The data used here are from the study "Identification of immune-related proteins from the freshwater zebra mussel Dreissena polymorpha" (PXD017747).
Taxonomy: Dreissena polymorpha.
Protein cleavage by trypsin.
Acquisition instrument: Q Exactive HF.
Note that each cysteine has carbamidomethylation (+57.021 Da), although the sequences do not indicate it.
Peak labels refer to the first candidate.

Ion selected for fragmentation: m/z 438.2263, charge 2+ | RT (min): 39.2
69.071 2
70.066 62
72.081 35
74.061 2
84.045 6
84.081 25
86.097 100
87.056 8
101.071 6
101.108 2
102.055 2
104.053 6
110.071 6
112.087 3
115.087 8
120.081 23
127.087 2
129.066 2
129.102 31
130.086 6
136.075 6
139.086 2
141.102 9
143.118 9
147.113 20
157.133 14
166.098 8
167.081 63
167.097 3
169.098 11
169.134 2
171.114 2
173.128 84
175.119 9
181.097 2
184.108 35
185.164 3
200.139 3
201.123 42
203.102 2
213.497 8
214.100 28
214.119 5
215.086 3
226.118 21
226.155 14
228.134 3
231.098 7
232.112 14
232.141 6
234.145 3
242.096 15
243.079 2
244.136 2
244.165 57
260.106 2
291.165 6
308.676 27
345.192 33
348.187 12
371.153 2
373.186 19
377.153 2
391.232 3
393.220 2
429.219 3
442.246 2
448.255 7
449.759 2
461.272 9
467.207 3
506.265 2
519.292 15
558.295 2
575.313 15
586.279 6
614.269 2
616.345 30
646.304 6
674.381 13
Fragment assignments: 147.113 (y(1) +K), 244.165 (y(2) +P), 391.232 (y(3) +F), 448.255 (y(4) +G), 519.292 (y(5) +A), 616.345 (y(6) +P), 308.676 (y(6)^2+), 260.106 (b(2) +QM), 129.102 (y(1)-H2O), 130.086 (y(1)-NH3), 226.155 (y(2)-H2O), 242.096 (b(2)-H2O), 243.079 (b(2)-NH3), 467.207 (b(5)-H2O), 614.269 (b(6)-H2O), 101.071 (a(1)), 232.112 (a(2)), 429.219 (prec-H2O^2+), 226.118 (int PAG), 373.186 (int PAGF), 70.066 (immonium P), 84.045 (immonium Q-NH3), 84.081 (immonium K-NH3), 101.108 (immonium K), 104.053 (immonium M), 120.081 (immonium F)
First choice: QMPAGFPK (confidence 99%)
Precursor error: +1.1 ppm | Order not shown by the fragments: Q1-M2